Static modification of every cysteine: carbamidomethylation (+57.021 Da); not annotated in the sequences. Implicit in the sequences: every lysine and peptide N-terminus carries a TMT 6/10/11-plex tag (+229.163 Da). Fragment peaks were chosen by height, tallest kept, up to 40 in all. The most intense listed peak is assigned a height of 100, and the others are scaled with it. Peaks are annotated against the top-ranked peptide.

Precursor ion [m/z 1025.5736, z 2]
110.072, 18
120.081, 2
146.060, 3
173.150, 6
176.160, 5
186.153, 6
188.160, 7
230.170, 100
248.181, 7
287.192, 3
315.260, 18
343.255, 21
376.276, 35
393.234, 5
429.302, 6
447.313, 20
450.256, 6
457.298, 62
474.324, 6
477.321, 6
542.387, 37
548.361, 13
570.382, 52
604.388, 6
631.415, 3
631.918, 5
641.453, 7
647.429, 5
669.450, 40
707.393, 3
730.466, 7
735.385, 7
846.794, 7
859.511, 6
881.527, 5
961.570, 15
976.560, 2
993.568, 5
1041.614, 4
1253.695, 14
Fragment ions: 376.276 [y1]; 447.313 [y2]; 548.361 [y3]; 647.429 [y4]; 343.255 [b1]; 457.298 [b2]; 570.382 [b3]; 669.450 [b4]; 881.527 [b6]; 730.466 [y5-CH4SO]; 859.511 [y6-CH4SO]; 315.260 [a1]; 429.302 [a2]; 542.387 [a3]; 641.453 [a4]; 993.568 [precursor-CH4SO^2+]; 230.170 [whole tag]
Best hit: INIVPDM(ox)VEM(ox)VTAK
Confidence: near certain, 99%
Mods: oxidation on M7 and oxidation on M10
Formula: C84[13C]8H158N18[15N]2O27S2
Theoretical neutral mass: 2049.1256 Da
Precursor mass error: +3.4 ppm
Share of listed intensity explained: 75%
Measured neutral mass: 2049.133 Da
Order taken from the database: P5-D6, M7-M10

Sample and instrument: Species sampled: Mus musculus. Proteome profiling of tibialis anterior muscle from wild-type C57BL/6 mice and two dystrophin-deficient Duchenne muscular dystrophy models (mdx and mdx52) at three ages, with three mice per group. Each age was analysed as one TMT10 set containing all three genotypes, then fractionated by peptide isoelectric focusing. The sample: strain: C57BL/6 background; material: tibialis anterior muscle; health: mixed: healthy and Duchenne muscular dystrophy models; time: 16 weeks of age; multiplexed genotypes: wild type, mdx, mdx52 (3 mice each); fraction: IEF fraction 65. Protease for the digest: trypsin. Recorded with HCD fragmentation (instrument: Q Exactive).